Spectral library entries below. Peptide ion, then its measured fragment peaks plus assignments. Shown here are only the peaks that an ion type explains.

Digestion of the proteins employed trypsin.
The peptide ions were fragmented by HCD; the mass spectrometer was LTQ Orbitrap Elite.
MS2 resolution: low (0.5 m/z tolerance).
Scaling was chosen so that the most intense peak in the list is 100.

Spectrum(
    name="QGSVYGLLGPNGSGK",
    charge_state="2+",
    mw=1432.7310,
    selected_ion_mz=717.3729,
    data=[(129.1, 38, "y1-H2O"), (136.1, 59, "imm. Y"), (147.1, 20, "y1"), (186.0, 20, "b2"), (273.1, 32, "b3"), (354.2, 33, "b4-H2O"), (559.3, 29, "y6"), (575.4, 22, "b6-NH3"), (599.3, 22, "y7-NH3"), (616.3, 100, "y7"), (617.4, 21, "y7 iso1"), (708.5, 95, "p-H2O(2+)"), (729.4, 59, "y8"), (899.6, 68, "y10"), (900.6, 32, "y10 iso1"), (1062.6, 55, "y11"), (1063.6, 27, "y11 iso1")]
)
Probability correct: 0.99

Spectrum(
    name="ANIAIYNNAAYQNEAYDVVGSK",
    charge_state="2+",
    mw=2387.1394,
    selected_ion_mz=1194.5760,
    data=[(186.1, 25, "b2"), (291.1, 67, "y3"), (299.3, 72, "b3"), (370.2, 100, "b4"), (390.2, 48, "y4"), (483.4, 31, "b5"), (489.3, 39, "y5"), (604.3, 24, "y6"), (743.4, 19, "b7-NH3"), (838.4, 27, "y8"), (857.5, 18, "b8-NH3"), (928.4, 21, "b9-NH3"), (945.7, 20, "b9"), (967.5, 29, "y9"), (1081.5, 29, "y10"), (1209.7, 22, "y11"), (1372.7, 65, "y12"), (1373.8, 28, "y12 iso1"), (1443.8, 47, "y13"), (1444.7, 18, "y13 iso1"), (1628.8, 18, "y15"), (1742.8, 45, "y16"), (1906.0, 29, "y17")]
)
Probability correct: 0.99

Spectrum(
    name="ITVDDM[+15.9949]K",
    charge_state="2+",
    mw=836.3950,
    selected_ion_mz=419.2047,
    data=[(129.1, 33, "y1-H2O"), (147.1, 25, "y1"), (187.1, 100, "a2"), (197.1, 20, "b2-H2O"), (215.1, 56, "b2"), (294.2, 71, "y2"), (401.2, 15, "a4"), (409.2, 25, "y3"), (524.2, 50, "y4"), (525.2, 11, "y4 iso1"), (623.3, 93, "y5"), (624.3, 29, "y5 iso1"), (724.3, 82, "y6"), (725.4, 42, "y6 iso1")]
)
Probability correct: 0.99

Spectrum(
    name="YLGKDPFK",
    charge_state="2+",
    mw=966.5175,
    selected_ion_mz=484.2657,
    data=[(120.0, 15, "imm. F"), (129.0, 19, "y1-H2O"), (147.1, 20, "y1"), (249.1, 78, "a2"), (277.2, 16, "b2"), (294.3, 8, "y2"), (391.2, 78, "y3"), (392.1, 20, "y3 iso1"), (577.3, 28, "b5"), (578.2, 9, "b5 iso1"), (691.4, 100, "y6"), (692.4, 41, "y6 iso1"), (804.4, 19, "y7 or b7-NH3"), (821.4, 7, "b7")]
)
Probability correct: 0.99

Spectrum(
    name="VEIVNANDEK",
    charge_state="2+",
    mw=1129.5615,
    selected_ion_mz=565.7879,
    data=[(129.1, 7, "y1-H2O"), (147.1, 7, "y1"), (201.2, 62, "a2"), (229.1, 100, "b2"), (258.1, 6, "y2-H2O"), (276.1, 7, "y2"), (342.2, 27, "b3"), (391.2, 7, "y3"), (451.9, 9, "y8(2+)"), (505.3, 15, "y4"), (576.2, 16, "y5"), (608.3, 6, "b6-H2O"), (673.3, 6, "y6-NH3"), (690.3, 66, "y6"), (691.3, 16, "y6 iso1"), (772.3, 6, "y7-NH3"), (789.5, 71, "y7"), (790.4, 24, "y7 iso1"), (902.6, 78, "y8"), (903.6, 36, "y8 iso1"), (1031.5, 18, "y9"), (1032.6, 8, "y9 iso1")]
)
Probability correct: 0.99